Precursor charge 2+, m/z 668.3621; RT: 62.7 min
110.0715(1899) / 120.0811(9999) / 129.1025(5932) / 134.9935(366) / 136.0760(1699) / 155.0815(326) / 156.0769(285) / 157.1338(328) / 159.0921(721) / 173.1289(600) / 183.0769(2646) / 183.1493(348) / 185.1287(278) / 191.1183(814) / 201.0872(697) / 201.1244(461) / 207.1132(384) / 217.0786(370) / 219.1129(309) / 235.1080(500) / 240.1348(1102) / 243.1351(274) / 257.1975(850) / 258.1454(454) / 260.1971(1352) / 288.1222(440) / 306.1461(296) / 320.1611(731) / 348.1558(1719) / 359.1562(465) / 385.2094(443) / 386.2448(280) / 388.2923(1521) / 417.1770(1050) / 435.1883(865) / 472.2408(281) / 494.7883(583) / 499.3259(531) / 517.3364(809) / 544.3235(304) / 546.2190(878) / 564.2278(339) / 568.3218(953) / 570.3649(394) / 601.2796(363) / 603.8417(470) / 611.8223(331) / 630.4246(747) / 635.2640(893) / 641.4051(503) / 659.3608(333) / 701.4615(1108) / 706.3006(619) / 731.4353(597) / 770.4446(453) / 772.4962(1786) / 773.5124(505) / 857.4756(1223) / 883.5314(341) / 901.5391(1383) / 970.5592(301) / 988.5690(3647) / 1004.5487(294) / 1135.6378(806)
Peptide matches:
1. [+42.0106]-SAFSEAALEKKL: firm, 99%
Elemental formula: C60H98N14O20; Share of listed intensity explained: 70%; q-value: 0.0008; Protein match: Regulation of nuclear pre-mRNA domain-containing protein 1A (RPRD1A, Q96P16); Residues: 2-13; Organism: Homo sapiens
Labelled peaks: [(120.0811, "imm F"), (157.1338, "AL-CO internal"), (183.0769, "b2-H2O"), (185.1287, "AL internal"), (191.1183, "AF-CO internal"), (201.0872, "b2"), (207.1132, "FS-CO internal"), (219.1129, "AF internal"), (235.1080, "FS internal"), (240.1348, "EK-H2O internal"), (243.1351, "LE internal"), (257.1975, "KK internal"), (258.1454, "EK internal"), (260.1971, "y2"), (288.1222, "SEA internal"), (306.1461, "AFS internal"), (320.1611, "a3"), (348.1558, "b3"), (359.1562, "SEAA internal"), (385.2094, "EAAL internal"), (388.2923, "y3"), (417.1770, "b4-H2O"), (435.1883, "b4"), (494.7883, "y9^2"), (499.3259, "y4-H2O"), (517.3364, "y4"), (546.2190, "b5-H2O"), (564.2278, "b5"), (568.3218, "y10^2"), (603.8417, "y11^2"), (630.4246, "y5"), (635.2640, "b6"), (659.3608, "p-H2O^2"), (701.4615, "y6"), (706.3006, "b7"), (772.4962, "y7"), (883.5314, "y8-H2O"), (901.5391, "y8"), (970.5592, "y9-H2O"), (988.5690, "y9"), (1135.6378, "y10")]

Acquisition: Species in the dataset: Escherichia coli and Homo sapiens. The samples were not digested with a protease. Instrument used: Orbitrap Exploris 480. Fragmentation used: HCD.